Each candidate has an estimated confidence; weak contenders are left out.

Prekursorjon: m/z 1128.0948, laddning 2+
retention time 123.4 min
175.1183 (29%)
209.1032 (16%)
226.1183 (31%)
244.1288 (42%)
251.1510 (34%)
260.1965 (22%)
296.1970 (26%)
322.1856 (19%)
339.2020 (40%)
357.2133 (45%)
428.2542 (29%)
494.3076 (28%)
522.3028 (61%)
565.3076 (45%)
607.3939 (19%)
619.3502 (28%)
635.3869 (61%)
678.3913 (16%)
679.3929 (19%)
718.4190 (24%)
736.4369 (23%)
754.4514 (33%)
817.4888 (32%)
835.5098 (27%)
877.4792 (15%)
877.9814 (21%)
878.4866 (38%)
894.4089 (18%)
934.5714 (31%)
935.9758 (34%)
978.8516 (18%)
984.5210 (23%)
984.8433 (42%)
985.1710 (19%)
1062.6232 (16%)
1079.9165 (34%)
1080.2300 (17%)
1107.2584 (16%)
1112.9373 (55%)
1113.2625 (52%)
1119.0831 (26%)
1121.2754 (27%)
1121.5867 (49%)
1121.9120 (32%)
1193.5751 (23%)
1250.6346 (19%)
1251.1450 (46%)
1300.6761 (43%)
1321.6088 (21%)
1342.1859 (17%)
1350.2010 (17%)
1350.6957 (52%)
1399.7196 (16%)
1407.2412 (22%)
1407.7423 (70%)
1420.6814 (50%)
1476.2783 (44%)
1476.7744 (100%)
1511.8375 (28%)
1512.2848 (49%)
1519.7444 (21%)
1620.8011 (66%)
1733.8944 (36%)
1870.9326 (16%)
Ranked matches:
1. VTLAHLTVVQE[Carbamidomethyl]LC[Carbamidomethyl]DMDLLK	70%
Observed mass: 2254.175 Da
Fragment annotation: [(260.1965, "y2 +LK"), (619.3502, "y5 +MDL"), (894.4089, "y7 +C[Carbamidomethyl]D"), (1193.5751, "y9 +E[Carbamidomethyl]L"), (1321.6088, "y10 +Q"), (1420.6814, "y11 +V"), (1519.7444, "y12 +V"), (1620.8011, "y13 +T"), (1733.8944, "y14 +L"), (1870.9326, "y15 +H"), (935.9758, "y15^2"), (522.3028, "b5"), (635.3869, "b6 +L"), (736.4369, "b7 +T"), (835.5098, "b8 +V"), (934.5714, "b9 +V"), (1062.6232, "b10 +Q"), (296.1970, "b3-18"), (718.4190, "b7-18"), (817.4888, "b8-18"), (494.3076, "a5"), (607.3939, "a6"), (1119.0831, "precursor-18^2"), (322.1856, "internal LAH")]

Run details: Taxonomy: Nematostella vectensis. The proteins underwent trypsin digestion. Mass spectrometer Q Exactive, fragmentation HCD.